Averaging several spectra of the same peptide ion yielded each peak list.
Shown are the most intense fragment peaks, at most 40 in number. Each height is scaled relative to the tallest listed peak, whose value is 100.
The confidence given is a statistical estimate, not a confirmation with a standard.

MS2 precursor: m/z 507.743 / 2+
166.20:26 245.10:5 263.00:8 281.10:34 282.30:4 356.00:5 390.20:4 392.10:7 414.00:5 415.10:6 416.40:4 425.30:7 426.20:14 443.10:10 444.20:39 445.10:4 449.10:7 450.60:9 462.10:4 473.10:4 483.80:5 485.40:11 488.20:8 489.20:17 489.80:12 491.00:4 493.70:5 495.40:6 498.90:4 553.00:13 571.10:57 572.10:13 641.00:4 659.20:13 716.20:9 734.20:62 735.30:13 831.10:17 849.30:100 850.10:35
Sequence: ELLSQYDF
Conf.: near certain
Formula: C47H67N9O16; Backbone bonds with an ion: 5 of 7; Residues the ladder does not order: E1-L3
Assignments: 849.30 b(7) | 734.20 b(6) | 571.10 b(5) | 444.20 y(3) | 281.10 y(2) | 166.20 y(1) | 831.10 b(7)-H2O | 426.20 y(3)-H2O or b(4)-NH3 | 735.30 b(6) 13C | 659.20 y(5) | 443.10 b(4) | 716.20 b(6)-H2O | 263.00 y(2)-H2O | 425.30 b(4)-H2O | 415.10 a(4) | 356.00 b(3) | 445.10 y(3) 13C

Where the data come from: The sample originates from Escherichia coli. The peptide ions were fragmented by CID. Expect fragment mass errors of up to 0.5 m/z.